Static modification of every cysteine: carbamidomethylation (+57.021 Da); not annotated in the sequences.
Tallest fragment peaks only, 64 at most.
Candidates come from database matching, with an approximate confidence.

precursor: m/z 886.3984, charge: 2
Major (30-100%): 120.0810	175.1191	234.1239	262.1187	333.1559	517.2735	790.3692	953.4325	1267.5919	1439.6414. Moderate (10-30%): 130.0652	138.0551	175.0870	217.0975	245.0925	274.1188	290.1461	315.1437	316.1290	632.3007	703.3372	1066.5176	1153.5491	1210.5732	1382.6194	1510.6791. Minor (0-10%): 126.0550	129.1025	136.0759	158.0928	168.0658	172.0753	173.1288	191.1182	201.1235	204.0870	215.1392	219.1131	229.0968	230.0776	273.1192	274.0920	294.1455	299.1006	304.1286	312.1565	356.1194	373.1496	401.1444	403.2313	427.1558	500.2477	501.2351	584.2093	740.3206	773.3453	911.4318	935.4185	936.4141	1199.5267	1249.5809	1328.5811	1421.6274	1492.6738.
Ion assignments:
- 234.12: a2
- 953.43: y8
- 175.12: y1
- 517.27: y4
- 262.12: b2
- 1267.59: y12
- 120.08: imm(F)
- 790.37: y7
- 1439.64: y14
- 333.16: b3
- 1510.68: y15
- 1066.52: y9
- 245.09: b2-NH3
- 316.13: b3-NH3
- 703.34: y6
- 1153.55: y10
- 1210.57: y11
- 632.30: y5
- 1382.62: y13
- 290.15: y2
- 315.14: b3-H2O
- 500.25: y4-NH3
- 173.13: int SI-CO
- 273.12: y2-NH3
- 403.23: y3
- 136.08: imm(Y)
- 219.11: int FA
- 936.41: y8-NH3
- 1421.63: y14-H2O
- 158.09: y1-NH3
- 230.08: int DN
- 1249.58: y12-H2O
- 191.12: int FA-CO
- 201.12: int SI
- 773.35: y7-NH3
- 1492.67: y15-H2O
- 373.15: b4-NH3
- 935.42: y8-H2O
Call: NFAGDGGSIYSADNLDR (confidence 0.99)
Calculated mass: 1770.7809 Da; Error: +0.8 ppm; Intensity explained: 81%; Bond coverage: 15 of 16; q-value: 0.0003; Protein: VWFA domain-containing protein (TDE_2694, Q73J82); Protein positions: 558-574; Organism: Treponema denticola; Measured neutral mass: 1770.782 Da

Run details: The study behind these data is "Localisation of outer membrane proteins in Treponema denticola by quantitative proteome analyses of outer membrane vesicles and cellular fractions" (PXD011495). The biological source of the sample is Treponema denticola ATCC 35405. The sample: strain: ATCC 35405. The proteins had been digested by trypsin. Instrument: Q Exactive; fragmentation: HCD.